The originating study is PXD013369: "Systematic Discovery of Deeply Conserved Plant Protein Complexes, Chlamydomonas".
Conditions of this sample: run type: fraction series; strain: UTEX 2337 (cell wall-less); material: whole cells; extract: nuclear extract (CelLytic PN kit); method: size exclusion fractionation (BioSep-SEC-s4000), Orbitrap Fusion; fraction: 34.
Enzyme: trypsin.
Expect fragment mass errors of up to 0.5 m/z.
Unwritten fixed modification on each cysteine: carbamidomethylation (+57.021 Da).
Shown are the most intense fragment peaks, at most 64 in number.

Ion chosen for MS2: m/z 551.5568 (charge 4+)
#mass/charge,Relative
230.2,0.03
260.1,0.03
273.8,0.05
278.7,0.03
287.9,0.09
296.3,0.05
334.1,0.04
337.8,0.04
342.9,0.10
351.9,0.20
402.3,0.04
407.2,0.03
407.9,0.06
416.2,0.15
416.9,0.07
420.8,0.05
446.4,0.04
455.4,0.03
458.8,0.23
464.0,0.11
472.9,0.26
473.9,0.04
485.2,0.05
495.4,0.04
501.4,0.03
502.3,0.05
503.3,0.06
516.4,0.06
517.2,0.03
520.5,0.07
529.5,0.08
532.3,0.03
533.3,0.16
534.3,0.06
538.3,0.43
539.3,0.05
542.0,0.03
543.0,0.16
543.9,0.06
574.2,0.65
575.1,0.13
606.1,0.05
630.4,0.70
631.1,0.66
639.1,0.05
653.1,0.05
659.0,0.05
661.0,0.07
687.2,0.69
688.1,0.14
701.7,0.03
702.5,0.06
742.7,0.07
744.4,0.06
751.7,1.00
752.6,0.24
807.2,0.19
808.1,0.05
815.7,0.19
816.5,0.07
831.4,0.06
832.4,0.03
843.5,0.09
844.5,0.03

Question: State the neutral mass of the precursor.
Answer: Neutral mass: 2202.198 Da; formula: (m/z − 1.00728) × 4.

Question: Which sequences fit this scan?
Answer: TKDTGAQELLDTLALSSAIKK
Confidence: high

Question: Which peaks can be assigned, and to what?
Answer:
y14++ 751.7
y12++ 630.4
y13++ 687.2
y11++ or b6+ 574.2
b9++ 472.9
b7++ 351.9
y15++ 815.7
b8++ 416.2
b6++ 287.9
b10++ 529.5
b7+ 702.5
b5+ 503.3
b8+ 831.4
y10++ 516.4
b4+ 446.4
b2+ 230.2
b8+ isotope 832.4

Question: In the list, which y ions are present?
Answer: y10, y12, y13, y14 and y15.

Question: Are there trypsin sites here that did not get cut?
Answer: The peptide has 2, after K2 and K20.